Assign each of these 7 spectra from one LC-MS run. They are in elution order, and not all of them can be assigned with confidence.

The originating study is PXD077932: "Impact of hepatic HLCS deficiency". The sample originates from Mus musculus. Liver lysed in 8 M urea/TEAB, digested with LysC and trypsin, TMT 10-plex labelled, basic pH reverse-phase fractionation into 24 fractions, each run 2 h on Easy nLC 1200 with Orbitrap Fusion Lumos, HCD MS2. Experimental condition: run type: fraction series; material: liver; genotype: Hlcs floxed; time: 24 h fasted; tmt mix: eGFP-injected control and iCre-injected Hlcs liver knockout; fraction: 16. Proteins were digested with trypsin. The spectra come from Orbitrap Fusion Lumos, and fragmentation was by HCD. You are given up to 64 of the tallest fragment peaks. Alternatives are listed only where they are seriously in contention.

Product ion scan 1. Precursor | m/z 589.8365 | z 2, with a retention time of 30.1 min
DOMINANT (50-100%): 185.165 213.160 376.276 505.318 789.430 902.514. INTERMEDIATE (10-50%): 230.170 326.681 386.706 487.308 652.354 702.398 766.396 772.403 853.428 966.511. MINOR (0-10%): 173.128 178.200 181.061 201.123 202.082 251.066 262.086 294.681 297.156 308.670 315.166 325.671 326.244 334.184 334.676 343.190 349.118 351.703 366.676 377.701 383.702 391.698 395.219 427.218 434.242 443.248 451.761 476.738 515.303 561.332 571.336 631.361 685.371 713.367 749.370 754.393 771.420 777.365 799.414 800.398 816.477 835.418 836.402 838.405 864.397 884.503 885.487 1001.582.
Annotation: 173.128 is internal-LS-CO, 185.165 is a2, 201.123 is internal-LS, 202.082 is internal-SN, 213.160 is b2, 230.170 is tag ion, 262.086 is internal-NM[+15.9949], 297.156 is internal-LSN-H2O, 315.166 is internal-LSN, 326.244 is b3, 349.118 is internal-SNM[+15.9949], 351.703 is y4-CH4SO^2, 376.276 is y1, 383.702 is y4^2, 395.219 is y5-CH4SO^2, 427.218 is y5^2, 487.308 is y2-H2O, 505.318 is y2, 652.354 is y3, 702.398 is y4-CH4SO, 749.370 is y4-NH3, 766.396 is y4, 789.430 is y5-CH4SO, 835.418 is y5-H2O, 836.402 is y5-NH3, 853.428 is y5, 902.514 is y6-CH4SO, 966.511 is y6, 1001.582 is y7-CH4SO
Interpretation: IVLSNM[+15.9949]EK[+229.1629], very strong
Source protein: Inositol monophosphatase 1 (Impa1, O55023)
Residues the ladder does not order: I1-V2

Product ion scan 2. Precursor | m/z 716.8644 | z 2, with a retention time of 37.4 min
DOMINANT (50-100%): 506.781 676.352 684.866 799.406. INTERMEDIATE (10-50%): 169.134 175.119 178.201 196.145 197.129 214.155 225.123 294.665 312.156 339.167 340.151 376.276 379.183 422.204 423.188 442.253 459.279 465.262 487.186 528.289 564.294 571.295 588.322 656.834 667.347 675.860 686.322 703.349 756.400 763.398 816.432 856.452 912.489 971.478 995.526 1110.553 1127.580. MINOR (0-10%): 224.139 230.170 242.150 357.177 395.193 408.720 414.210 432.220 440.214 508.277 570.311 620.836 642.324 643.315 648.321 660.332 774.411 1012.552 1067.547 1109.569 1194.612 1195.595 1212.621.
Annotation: 175.119 is y1, 214.155 is a2, 224.139 is b2-H2O, 225.123 is b2-NH3, 242.150 is b2, 339.167 is b3-H2O, 340.151 is b3-NH3, 357.177 is b3, 408.720 is y6^2, 414.210 is internal-EQR, 440.214 is b4-CH4SO, 442.253 is y3-NH3, 459.279 is y3, 465.262 is y7^2, 487.186 is b4-NH3, 570.311 is y4-H2O, 571.295 is y4-NH3, 588.322 is y4, 684.866 is precursor-CH4SO^2, 686.322 is y5-NH3, 703.349 is y5, 799.406 is y6-NH3, 816.432 is y6, 912.489 is y7-NH3, 1012.552 is y8-CH4SO, 1127.580 is y9-CH4SO, 1194.612 is b10-CH4SO
Interpretation: QLDM[+15.9949]ILDEQRR, very strong
Source protein: Protein ERGIC-53 (Lman1, Q9D0F3)
Residues the ladder does not order: Q1-L2, Q9-R10

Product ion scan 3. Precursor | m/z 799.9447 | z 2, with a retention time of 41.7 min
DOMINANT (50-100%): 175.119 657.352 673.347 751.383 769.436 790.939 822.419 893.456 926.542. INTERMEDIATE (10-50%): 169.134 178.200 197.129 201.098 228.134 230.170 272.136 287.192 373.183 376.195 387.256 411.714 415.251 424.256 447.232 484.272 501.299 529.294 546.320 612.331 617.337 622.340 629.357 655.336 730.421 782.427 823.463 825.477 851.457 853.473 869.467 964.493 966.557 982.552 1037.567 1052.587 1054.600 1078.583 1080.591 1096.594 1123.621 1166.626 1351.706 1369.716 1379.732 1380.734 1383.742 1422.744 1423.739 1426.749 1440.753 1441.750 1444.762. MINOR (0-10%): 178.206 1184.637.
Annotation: no assignments
Interpretation: not identified

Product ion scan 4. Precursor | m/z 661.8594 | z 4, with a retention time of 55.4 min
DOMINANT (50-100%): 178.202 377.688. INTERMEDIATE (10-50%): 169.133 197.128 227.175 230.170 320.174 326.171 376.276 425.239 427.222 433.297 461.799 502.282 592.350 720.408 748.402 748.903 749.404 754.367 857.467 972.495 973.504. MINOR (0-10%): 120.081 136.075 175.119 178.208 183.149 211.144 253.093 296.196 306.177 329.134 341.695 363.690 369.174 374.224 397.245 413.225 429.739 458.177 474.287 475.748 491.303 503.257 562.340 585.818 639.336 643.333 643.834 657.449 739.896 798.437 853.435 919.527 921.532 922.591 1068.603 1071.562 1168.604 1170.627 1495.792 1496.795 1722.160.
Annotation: 169.133 is internal-VP-CO, 183.149 is internal-PL-CO, 197.128 is internal-VP, 211.144 is internal-PL, 230.170 is tag ion, 253.093 is internal-HD, 296.196 is internal-VPV, 320.174 is b4^2, 326.171 is internal-PLD, 369.174 is b5-NH3^2, 374.224 is b2, 376.276 is y1, 377.688 is b5^2, 425.239 is internal-VPLD, 427.222 is b6^2, 474.287 is a3, 475.748 is b7^2, 491.303 is y2, 502.282 is b3, 585.818 is y8^2, 592.350 is y3, 639.336 is b4, 643.333 is y9^2, 643.834 is y9^2 M+1, 720.408 is y4, 748.402 is y11^2, 748.903 is y11^2 M+1, 749.404 is y11^2 M+2, 754.367 is b5, 853.435 is b6, 857.467 is y5, 972.495 is y6, 973.504 is y6 M+1, 1071.562 is y7, 1170.627 is y8, 1495.792 is y11, 1496.795 is y11 M+1
Interpretation: [+229.1629]-GSQHDVPVVPLDVVDHQTDK[+229.1629] via the M+1 peak, very strong
Source protein: Caspase-6 (Casp6, Q99M47)
Residues the ladder does not order: G1-S2, P10-L11

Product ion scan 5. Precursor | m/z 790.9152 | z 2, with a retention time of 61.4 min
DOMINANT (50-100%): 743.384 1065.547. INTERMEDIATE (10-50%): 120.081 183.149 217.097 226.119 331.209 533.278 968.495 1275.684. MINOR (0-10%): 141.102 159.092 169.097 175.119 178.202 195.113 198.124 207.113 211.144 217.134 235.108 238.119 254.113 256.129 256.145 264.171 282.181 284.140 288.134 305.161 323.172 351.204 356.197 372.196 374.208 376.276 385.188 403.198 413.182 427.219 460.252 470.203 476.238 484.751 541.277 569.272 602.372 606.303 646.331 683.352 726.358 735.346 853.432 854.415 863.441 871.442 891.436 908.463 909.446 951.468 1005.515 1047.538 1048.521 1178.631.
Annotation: 120.081 is F immonium, 141.102 is internal-AP-CO, 159.092 is W immonium, 169.097 is internal-AP, 175.119 is y1, 183.149 is internal-PL-CO, 195.113 is internal-PP, 198.124 is internal-PQ-CO, 207.113 is a2, 211.144 is internal-PL, 217.097 is b2-H2O, 226.119 is internal-PQ, 235.108 is b2, 238.119 is internal-SAP-H2O, 256.129 is internal-SAP, 256.145 is internal-PW-CO, 282.181 is internal-APL, 284.140 is internal-PW, 288.134 is b3-H2O, 323.172 is internal-PPQ, 331.209 is y3, 385.188 is b4-H2O, 403.198 is b4, 413.182 is internal-PWE, 427.219 is y7-H2O^2, 460.252 is y4, 470.203 is internal-PWEG, 476.238 is y8-NH3^2, 484.751 is y8^2, 533.278 is y9^2, 569.272 is internal-PWEGV, 606.303 is internal-PPQPW, 646.331 is y5, 726.358 is y6-NH3, 735.346 is internal-PPQPWE, 743.384 is y6, 853.432 is y7-H2O, 854.415 is y7-NH3, 871.442 is y7, 951.468 is y8-NH3, 968.495 is y8, 1047.538 is y9-H2O, 1048.521 is y9-NH3, 1065.547 is y9, 1178.631 is y10, 1275.684 is y11
Interpretation: FSAPLPPQPWEGVR, very strong
Residues the ladder does not order: F1-S2, G12-V13

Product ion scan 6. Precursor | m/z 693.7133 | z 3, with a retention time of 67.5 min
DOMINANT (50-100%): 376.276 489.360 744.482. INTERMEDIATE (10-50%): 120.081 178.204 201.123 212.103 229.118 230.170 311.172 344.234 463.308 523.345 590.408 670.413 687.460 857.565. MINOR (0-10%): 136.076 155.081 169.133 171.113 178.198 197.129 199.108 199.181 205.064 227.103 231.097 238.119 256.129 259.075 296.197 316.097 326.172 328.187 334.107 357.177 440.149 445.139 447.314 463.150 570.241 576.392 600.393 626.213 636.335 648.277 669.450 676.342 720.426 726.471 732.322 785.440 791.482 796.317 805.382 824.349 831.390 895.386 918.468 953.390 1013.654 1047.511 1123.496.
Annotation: 136.076 is Y immonium, 155.081 is internal-GP, 171.113 is internal-LG, 199.108 is internal-PT, 201.123 is a2, 205.064 is internal-M[+15.9949]G, 229.118 is b2, 230.170 is tag ion, 238.119 is internal-GPT-H2O, 256.129 is internal-GPT, 316.097 is internal-EM[+15.9949]G-H2O, 328.187 is b3, 334.107 is internal-EM[+15.9949]G, 344.234 is y4^2, 357.177 is internal-GELG, 376.276 is y1, 440.149 is internal-YEM[+15.9949], 463.150 is internal-EM[+15.9949]GE, 489.360 is y2, 590.408 is y3, 669.450 is y4-H2O, 687.460 is y4, 726.471 is y5-H2O, 744.482 is y5, 824.349 is b7, 857.565 is y6, 953.390 is b8, 1013.654 is y8, 1123.496 is b10
Interpretation: DIVYEM[+15.9949]GELGVLGPTIK[+229.1629], very strong
Source protein: Glutaryl-CoA dehydrogenase, mitochondrial (Gcdh, Q60759)
Residues the ladder does not order: D1-I2, Y4-G7

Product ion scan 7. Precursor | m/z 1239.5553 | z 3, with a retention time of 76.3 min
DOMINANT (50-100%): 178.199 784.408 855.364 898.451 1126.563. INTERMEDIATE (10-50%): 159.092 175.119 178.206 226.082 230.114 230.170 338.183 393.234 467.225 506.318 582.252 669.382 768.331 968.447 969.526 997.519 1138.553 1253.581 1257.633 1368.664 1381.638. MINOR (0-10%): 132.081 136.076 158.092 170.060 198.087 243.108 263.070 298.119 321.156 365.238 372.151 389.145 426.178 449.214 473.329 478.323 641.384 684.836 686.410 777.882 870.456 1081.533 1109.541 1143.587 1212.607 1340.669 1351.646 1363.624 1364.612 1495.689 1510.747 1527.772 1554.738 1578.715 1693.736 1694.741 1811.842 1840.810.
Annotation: 136.076 is Y immonium, 158.092 is y1-NH3, 159.092 is W immonium, 175.119 is y1, 230.170 is tag ion, 243.108 is internal-NQ, 263.070 is internal-DM[+15.9949], 321.156 is y2-NH3, 338.183 is y2, 365.238 is a1, 372.151 is internal-ENQ, 389.145 is internal-SWD, 393.234 is b1, 449.214 is y3-H2O, 467.225 is y3, 478.323 is a2, 506.318 is b2, 582.252 is y4, 641.384 is a3, 669.382 is b3, 768.331 is y5, 784.408 is b4, 855.364 is y6, 870.456 is a5, 898.451 is b5, 968.447 is y7, 969.526 is a6, 997.519 is b6, 1081.533 is y8, 1109.541 is b7-NH3, 1126.563 is b7, 1138.553 is y9, 1253.581 is y10, 1340.669 is a9, 1351.646 is b9-NH3, 1363.624 is y11-H2O, 1364.612 is y11-NH3, 1368.664 is b9, 1381.638 is y11, 1495.689 is y12, 1554.738 is b10, 1578.715 is y13-CH4SO, 1693.736 is y14-CH4SO, 1694.741 is y14-CH4SO M+1, 1811.842 is b12, 1840.810 is y15-CH4SO
Interpretation: [+229.1629]-YIYDNVENQWQEFDM[+15.9949]NQDGLISWDEYR via the M+1 peak, very strong
Source protein: Calumenin (Calu, Q6XLQ8)
Residues the ladder does not order: N8-Q9, Q11-E12, F13-M15